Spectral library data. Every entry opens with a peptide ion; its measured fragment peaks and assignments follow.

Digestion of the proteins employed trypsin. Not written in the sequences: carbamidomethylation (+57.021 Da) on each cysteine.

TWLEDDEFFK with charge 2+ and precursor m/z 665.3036
110.071,141
120.081,391 imm. F
129.066,287
129.102,246 y1-H2O
130.065,87
130.086,103 y1-NH3
132.081,252
136.076,337
143.118,65
147.113,185 y1
157.133,96
159.092,155 imm. W
171.113,62
173.128,213
175.119,122
185.128,65
187.086,348
197.128,81
201.123,129
215.139,412 internal LE-CO
217.137,89
243.134,448 internal LE
244.165,196
260.139,999 a2
272.175,65
288.134,654 b2
294.181,197 y2
360.103,86 internal EDD
441.249,169 y3
555.313,134
570.291,101 y4
685.319,119 y5
745.445,98
800.346,187 y6
844.513,105
911.377,74 y7-H2O
929.387,359 y7
973.553,67
1042.472,781 y8
1086.640,98
Conf.: almost certain

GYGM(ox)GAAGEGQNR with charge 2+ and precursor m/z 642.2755
129.102,99
136.075,662 imm. Y
173.129,81
175.119,105 y1
181.096,130
193.097,412 a2
221.092,124 b2
247.143,100
266.079,90
272.171,311
275.974,86
278.113,671 b3
333.156,96
382.213,91
474.240,289 y4
578.335,453
660.302,735 y6
731.339,432 y7
818.373,325
874.161,108
875.392,999
991.448,341
1063.452,370 y11
Conf.: almost certain

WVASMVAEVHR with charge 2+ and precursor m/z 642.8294
110.071,63 imm. H
120.081,56
129.102,80
130.065,80
136.076,101
147.113,42
157.133,31
159.091,188 imm. W
175.119,153 y1
183.113,29
186.128,103
187.087,79
201.123,34
213.138,86
214.851,107
214.863,46
215.138,45
241.133,297
243.133,44
258.145,30 internal VAS
258.159,681 a2
269.127,47
272.106,36
286.154,245 b2
289.136,35
312.175,43 y2
357.192,61 b3
411.245,73 y3
540.288,96 y4
611.325,239 y5
634.317,49 precursor-NH3++
710.393,247 y6
841.432,156 y7
928.465,307 y8
945.406,41
951.501,57
981.486,49 y9-H2O
982.479,56 y9-NH3
999.502,999 y9
1098.572,98 y10
Conf.: almost certain